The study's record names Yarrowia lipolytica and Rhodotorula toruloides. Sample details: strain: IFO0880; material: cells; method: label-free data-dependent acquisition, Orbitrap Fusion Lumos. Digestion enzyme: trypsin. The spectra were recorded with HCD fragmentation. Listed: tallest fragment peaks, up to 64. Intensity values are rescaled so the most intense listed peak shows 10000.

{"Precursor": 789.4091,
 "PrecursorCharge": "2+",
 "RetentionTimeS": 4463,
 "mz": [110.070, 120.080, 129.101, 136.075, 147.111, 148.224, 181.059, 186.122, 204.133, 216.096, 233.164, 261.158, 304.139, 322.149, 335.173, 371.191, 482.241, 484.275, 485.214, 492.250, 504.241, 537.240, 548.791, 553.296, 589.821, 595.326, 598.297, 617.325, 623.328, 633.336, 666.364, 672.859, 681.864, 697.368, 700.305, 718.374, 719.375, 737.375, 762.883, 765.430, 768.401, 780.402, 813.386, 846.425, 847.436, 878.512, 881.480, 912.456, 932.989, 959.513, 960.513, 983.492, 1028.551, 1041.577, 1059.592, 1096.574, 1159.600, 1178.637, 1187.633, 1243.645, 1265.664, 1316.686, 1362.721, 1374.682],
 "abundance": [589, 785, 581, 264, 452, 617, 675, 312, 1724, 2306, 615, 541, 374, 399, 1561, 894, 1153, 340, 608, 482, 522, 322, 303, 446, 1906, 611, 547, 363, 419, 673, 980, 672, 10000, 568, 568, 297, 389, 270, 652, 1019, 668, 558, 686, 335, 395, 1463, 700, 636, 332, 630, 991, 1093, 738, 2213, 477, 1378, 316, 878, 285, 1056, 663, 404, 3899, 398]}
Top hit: SQPSHYIVALFMGK
Probability correct: 99%
Modifications: none
Molecular formula: C73H112N18O19S
Theoretical neutral mass: 1576.8072 Da
Precursor error: -2.2 ppm
Interpreted peaks: 147.11 [y1], 204.13 [y2], 335.17 [y3], 482.24 [y4], 595.33 [y5], 666.36 [y6], 765.43 [y7], 878.51 [y8], 1041.58 [y9], 1178.64 [y10], 589.82 [y10(2+)], 1265.66 [y11], 633.34 [y11(2+)], 1362.72 [y12], 681.86 [y12(2+)], 216.10 [b2], 537.24 [b5], 700.31 [b6], 813.39 [b7], 912.46 [b8], 983.49 [b9], 492.25 [b9(2+)], 1096.57 [b10], 548.79 [b10(2+)], 1243.65 [b11], 1374.68 [b12], 129.10 [y1-18], 186.12 [y2-18], 672.86 [y12-18(2+)], 737.38 [y13-17(2+)], 780.40 [parent-18(2+)], 233.16 [internal-LF-28], 261.16 [internal-LF], 304.14 [internal-PSH-18], 322.15 [internal-PSH], 485.21 [internal-PSHY], 598.30 [internal-PSHYI], 697.37 [internal-PSHYIV], 110.07 [immonium H], 120.08 [immonium F], 136.08 [immonium Y]